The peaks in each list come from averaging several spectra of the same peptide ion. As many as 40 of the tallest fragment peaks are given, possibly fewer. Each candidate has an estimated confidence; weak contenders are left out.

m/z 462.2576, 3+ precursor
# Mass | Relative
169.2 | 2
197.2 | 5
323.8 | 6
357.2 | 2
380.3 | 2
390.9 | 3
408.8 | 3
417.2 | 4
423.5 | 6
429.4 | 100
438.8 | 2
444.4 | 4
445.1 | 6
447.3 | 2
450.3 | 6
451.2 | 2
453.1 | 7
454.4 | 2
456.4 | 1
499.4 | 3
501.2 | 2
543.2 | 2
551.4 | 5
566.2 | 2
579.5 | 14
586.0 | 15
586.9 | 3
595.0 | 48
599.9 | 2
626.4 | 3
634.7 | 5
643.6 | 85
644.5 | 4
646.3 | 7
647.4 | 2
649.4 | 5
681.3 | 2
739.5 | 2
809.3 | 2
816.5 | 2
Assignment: VPSTAIGIFSHGAK
Confidence in the match: 0.99
Runners-up: none
Mods: none | Monoisotopic mass: 1383.7510 Da | Residues whose order the peaks leave open: S3-I6, S10-K14
Identified fragments:
197.2  b2
323.8  y6 2+
408.8  y8 2+
429.4  y13 3+
499.4  y5
586.0  y12-H2O 2+
595.0  y12 2+
626.4  b7
643.6  y13 2+
646.3  y6
647.4  y6 isotope
739.5  b8
816.5  y8

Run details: The biological material was derived from Schizosaccharomyces pombe. Frag. method: CID. Fragment masses are of low resolution, good to about 0.5 m/z.